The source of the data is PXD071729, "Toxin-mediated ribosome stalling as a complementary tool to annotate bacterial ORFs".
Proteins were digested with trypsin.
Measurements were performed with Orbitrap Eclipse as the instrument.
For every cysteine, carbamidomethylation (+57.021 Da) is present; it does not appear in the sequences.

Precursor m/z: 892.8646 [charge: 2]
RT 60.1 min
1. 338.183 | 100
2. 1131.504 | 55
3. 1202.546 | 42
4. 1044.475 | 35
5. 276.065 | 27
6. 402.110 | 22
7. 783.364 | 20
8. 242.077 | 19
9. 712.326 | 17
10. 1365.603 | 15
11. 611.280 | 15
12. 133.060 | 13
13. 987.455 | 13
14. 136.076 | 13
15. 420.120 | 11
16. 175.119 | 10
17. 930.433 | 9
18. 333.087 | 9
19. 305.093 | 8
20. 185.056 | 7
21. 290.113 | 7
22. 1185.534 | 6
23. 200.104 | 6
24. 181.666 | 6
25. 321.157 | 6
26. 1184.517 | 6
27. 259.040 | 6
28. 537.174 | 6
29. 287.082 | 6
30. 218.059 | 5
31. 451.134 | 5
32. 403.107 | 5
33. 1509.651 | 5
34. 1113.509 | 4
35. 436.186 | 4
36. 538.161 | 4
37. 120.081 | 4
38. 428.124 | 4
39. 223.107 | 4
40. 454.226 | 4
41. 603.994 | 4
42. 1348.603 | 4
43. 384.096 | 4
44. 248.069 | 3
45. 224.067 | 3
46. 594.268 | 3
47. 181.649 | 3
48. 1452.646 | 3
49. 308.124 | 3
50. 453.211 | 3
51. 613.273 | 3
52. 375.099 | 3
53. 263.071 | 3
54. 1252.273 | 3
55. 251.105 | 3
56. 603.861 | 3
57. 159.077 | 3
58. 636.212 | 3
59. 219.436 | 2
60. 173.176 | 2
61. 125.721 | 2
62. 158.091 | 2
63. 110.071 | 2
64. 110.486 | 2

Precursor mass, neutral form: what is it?
Mass (neutral) 1783.715 Da, computed as (m/z − 1.00728) × 2.

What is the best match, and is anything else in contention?
DCGSYASGGFATGTDYR
Probability correct: 99%

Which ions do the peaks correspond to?
338.183 = y2 | 1131.504 = y11 | 1202.546 = y12 | 1044.475 = y10 | 276.065 = b2 | 402.110 = b4-H2O | 783.364 = y7 | 712.326 = y6 | 1365.603 = y13 | 611.280 = y5 | 987.455 = y9 | 136.076 = imm. Y | 420.120 = b4 | 175.119 = y1 | 930.433 = y8 | 333.087 = b3 | 305.093 = a3 | 290.113 = int GSY-H2O | 321.157 = y2-NH3 | 218.059 = int CG | 1509.651 = y15 | 1113.509 = y11-H2O | 436.186 = y3-NH3 | 120.081 = imm. F | 223.107 = int SY-CO | 248.069 = a2 | 1452.646 = y14 | 308.124 = int GSY | 453.211 = y3 | 251.105 = int SY | 159.077 = int AS | 636.212 = b6-H2O | 158.091 = y1-NH3

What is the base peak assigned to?
m/z 338.183 is labelled y2, which refers to the last 2 residues (YR), charge 1+.